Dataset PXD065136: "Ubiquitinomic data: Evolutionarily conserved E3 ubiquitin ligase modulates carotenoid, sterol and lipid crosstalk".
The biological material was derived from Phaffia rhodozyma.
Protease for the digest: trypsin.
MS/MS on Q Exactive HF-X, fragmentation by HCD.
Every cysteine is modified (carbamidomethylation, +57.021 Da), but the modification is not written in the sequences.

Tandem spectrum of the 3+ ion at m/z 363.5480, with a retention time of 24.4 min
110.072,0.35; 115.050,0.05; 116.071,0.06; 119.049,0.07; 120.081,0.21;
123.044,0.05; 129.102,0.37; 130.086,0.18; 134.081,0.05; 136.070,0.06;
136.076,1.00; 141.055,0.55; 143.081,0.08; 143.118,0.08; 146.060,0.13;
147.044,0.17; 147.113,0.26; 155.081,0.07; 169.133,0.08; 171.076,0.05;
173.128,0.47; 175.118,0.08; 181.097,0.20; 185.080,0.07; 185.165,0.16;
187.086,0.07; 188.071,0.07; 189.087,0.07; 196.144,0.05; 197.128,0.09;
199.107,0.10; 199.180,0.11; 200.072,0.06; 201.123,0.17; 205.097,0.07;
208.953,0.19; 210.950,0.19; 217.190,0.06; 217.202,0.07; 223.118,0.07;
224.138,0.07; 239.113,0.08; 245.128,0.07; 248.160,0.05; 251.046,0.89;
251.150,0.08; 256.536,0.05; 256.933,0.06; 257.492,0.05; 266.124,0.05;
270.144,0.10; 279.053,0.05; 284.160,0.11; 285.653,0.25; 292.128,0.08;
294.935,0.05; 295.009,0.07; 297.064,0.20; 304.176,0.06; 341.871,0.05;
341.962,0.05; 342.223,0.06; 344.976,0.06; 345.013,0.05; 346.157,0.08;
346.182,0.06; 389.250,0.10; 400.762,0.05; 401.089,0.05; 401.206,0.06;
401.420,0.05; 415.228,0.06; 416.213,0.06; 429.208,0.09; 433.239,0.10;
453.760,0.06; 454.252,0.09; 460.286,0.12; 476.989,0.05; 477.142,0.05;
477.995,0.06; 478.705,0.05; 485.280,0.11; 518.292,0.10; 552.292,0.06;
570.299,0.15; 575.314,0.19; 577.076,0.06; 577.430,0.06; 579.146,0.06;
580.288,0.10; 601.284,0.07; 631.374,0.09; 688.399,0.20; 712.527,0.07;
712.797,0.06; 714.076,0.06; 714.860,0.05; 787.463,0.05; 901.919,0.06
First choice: LSTVIDAK(gg)K [0.99]
Modifications: a diglycine remnant of ubiquitin on K8
Formula: C47H85N13O16
Backbone bonds with an ion: 7 of 8
Source protein: p-loop containing nucleoside triphosphate hydrolase protein (A0A0F7SFD7)
Species: Phaffia rhodozyma
Precursor neutral mass: 1087.622 Da
Peak annotations: 173.128 a2, 129.102 y1-H2O, 147.113 y1, 688.399 y5, 575.314 y4, 130.086 y1-NH3, 201.123 b2, 460.286 y3, 284.160 b3-H2O, 389.250 y2, 787.463 y6